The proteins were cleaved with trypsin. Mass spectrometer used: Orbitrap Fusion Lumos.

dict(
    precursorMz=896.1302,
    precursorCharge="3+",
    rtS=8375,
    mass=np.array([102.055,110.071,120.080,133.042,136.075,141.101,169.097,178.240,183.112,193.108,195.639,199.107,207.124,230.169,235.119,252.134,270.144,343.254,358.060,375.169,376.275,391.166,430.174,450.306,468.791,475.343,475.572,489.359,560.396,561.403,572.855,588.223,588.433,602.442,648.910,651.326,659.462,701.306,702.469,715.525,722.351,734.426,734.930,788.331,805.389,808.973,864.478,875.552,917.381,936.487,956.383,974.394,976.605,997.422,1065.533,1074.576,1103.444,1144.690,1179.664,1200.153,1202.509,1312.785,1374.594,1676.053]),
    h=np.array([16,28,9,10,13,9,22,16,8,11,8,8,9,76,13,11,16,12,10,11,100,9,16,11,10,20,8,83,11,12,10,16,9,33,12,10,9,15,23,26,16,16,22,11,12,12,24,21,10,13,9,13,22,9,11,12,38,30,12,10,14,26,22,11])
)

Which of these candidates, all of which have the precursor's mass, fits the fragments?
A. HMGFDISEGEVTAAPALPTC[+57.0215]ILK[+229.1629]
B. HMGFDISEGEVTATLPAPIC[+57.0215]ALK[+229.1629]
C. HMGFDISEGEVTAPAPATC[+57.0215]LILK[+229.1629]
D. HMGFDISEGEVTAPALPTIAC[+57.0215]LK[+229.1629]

HMGFDISEGEVTAPAPATC[+57.0215]LILK[+229.1629] (C).

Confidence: near certain, 99%
Peaks accounted for: {"376.28": "y1", "489.36": "y2", "602.44": "y3", "715.53": "y4", "875.55": "y5", "976.61": "y6", "1144.69": "y8", "572.86": "y8^2", "1312.79": "y10", "588.22": "b5", "701.31": "b6", "788.33": "b7", "917.38": "b8", "974.39": "b9", "1103.44": "b10", "1202.51": "b11", "1374.59": "b13", "734.43": "y12-17^2", "956.38": "b9-18", "141.10": "int AP-28", "169.10": "int AP", "252.13": "int TAP-18", "270.14": "int TAP", "375.17": "int TC[+57.0215]L", "430.17": "int PATC[+57.0215]", "102.06": "immonium E", "110.07": "immonium H", "120.08": "immonium F", "133.04": "immonium C(cam)", "230.17": "whole tag", "734.93": "y12-17^2+i"}